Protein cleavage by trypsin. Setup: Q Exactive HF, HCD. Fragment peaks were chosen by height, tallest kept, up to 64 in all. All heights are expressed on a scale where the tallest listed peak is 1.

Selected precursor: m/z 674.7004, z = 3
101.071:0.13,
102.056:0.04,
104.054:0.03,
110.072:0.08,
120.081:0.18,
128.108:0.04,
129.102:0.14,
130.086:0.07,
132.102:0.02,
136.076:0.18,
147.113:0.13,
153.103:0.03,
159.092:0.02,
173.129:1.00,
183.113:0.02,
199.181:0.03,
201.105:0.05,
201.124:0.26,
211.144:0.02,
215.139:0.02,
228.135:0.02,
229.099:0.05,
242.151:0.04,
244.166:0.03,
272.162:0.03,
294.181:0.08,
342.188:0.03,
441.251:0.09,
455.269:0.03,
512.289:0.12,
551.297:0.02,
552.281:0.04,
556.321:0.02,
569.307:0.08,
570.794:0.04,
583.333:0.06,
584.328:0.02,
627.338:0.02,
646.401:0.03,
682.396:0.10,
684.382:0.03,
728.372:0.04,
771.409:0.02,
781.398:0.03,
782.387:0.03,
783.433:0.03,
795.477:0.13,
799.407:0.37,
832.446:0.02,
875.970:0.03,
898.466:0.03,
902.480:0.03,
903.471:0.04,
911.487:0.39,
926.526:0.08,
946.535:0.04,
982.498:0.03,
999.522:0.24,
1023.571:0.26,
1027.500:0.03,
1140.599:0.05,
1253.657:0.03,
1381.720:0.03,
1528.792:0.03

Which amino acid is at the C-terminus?
Lysine, K.

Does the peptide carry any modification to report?
The answer is no.

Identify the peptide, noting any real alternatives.
TVAQRLNTDPMLLQFFK
Confidence in the match: 0.99

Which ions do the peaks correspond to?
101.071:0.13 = Imm-Q,
102.056:0.04 = ?,
104.054:0.03 = Imm-M,
110.072:0.08 = ?,
120.081:0.18 = Imm-F,
128.108:0.04 = ?,
129.102:0.14 = y1-H2O,
130.086:0.07 = y1-NH3,
132.102:0.02 = ?,
136.076:0.18 = ?,
147.113:0.13 = y1,
153.103:0.03 = ?,
159.092:0.02 = ?,
173.129:1.00 = a2,
183.113:0.02 = b2-H2O,
199.181:0.03 = ?,
201.105:0.05 = int(PM-CO),
201.124:0.26 = b2,
211.144:0.02 = ?,
215.139:0.02 = ?,
228.135:0.02 = int(LN),
229.099:0.05 = int(PM),
242.151:0.04 = int(LQ),
244.166:0.03 = a3,
272.162:0.03 = b3,
294.181:0.08 = y2,
342.188:0.03 = int(PML),
441.251:0.09 = y3,
455.269:0.03 = int(PMLL),
512.289:0.12 = y8²⁺,
551.297:0.02 = y4-H2O,
552.281:0.04 = y4-NH3,
556.321:0.02 = b5,
569.307:0.08 = y4,
570.794:0.04 = ?,
583.333:0.06 = ?,
584.328:0.02 = ?,
627.338:0.02 = ?,
646.401:0.03 = ?,
682.396:0.10 = y5,
684.382:0.03 = ?,
728.372:0.04 = ?,
771.409:0.02 = ?,
781.398:0.03 = ?,
782.387:0.03 = ?,
783.433:0.03 = ?,
795.477:0.13 = y6,
799.407:0.37 = ?,
832.446:0.02 = ?,
875.970:0.03 = y14²⁺,
898.466:0.03 = ?,
902.480:0.03 = y15-H2O²⁺,
903.471:0.04 = ?,
911.487:0.39 = y15²⁺,
926.526:0.08 = y7,
946.535:0.04 = ?,
982.498:0.03 = b9-NH3,
999.522:0.24 = b9,
1023.571:0.26 = y8,
1027.500:0.03 = ?,
1140.599:0.05 = ?,
1253.657:0.03 = ?,
1381.720:0.03 = ?,
1528.792:0.03 = ?